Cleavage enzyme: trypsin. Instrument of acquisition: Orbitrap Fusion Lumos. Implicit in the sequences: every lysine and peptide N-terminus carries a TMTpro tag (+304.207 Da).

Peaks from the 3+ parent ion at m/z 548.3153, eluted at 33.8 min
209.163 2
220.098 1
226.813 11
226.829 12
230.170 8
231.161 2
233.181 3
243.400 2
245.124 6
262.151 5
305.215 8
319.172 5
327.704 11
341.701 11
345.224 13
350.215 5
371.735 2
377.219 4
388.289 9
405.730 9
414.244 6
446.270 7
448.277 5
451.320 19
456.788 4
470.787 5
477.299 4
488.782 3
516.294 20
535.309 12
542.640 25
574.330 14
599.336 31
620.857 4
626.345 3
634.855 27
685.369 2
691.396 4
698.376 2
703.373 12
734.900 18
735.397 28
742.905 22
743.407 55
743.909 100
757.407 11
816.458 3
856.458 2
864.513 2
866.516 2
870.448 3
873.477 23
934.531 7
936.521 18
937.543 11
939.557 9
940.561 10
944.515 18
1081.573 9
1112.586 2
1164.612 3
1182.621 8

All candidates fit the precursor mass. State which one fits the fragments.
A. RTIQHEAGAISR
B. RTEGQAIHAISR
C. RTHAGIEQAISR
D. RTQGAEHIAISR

The peptide is RTHAGIEQAISR (C).

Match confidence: very high
Ions assigned: 231.16 is b1++; 245.12 is y2-NH3+; 262.15 is y2+; 305.22 is tag ion; 341.70 is b3-NH3++; 350.22 is b3++; 377.22 is b4-NH3++; 405.73 is b5-NH3++; 414.24 is b5++; 446.27 is y4+; 470.79 is b6++; 535.31 is b7++; 542.64 is p-NH3+++; 574.33 is y5+; 599.34 is b8++; 626.35 is b9-NH3++; 634.86 is b9++; 691.40 is b10++; 703.37 is y6+; 816.46 is y7+; 856.46 is y8-NH3+; 873.48 is y8+; 940.56 is b6+; 944.52 is y9+; 1081.57 is y10+; 1164.61 is y11-H2O+; 1182.62 is y11+